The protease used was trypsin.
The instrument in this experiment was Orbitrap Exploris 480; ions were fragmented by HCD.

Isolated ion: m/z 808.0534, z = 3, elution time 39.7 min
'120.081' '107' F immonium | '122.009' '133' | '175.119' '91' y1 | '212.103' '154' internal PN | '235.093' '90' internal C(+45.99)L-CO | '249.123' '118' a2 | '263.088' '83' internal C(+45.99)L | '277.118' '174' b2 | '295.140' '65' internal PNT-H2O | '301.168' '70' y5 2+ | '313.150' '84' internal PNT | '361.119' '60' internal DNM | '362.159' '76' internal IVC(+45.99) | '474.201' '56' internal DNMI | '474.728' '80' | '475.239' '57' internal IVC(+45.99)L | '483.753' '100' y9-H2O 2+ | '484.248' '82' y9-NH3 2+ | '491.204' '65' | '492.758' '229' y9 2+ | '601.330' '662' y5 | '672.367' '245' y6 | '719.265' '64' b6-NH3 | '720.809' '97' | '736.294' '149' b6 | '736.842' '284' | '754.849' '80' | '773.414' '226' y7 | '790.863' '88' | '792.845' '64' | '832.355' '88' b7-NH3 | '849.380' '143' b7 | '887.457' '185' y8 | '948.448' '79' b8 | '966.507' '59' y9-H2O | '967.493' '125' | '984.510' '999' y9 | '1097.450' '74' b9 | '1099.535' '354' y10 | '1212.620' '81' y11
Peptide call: FEVDNMIVC(+45.99)LIDPNTAPLSER (confidence 99%)
Modified residues: methylthio (MMTS) blocking on C9 | Calculated monoisotopic mass: 2421.1378 Da | Precursor mass error: +0.2 ppm | Matched intensity: 83% | Bonds covered: 13 of 20 | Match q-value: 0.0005 | Order not fixed by the main ion series: F1-E2, V3-M6, P17-E20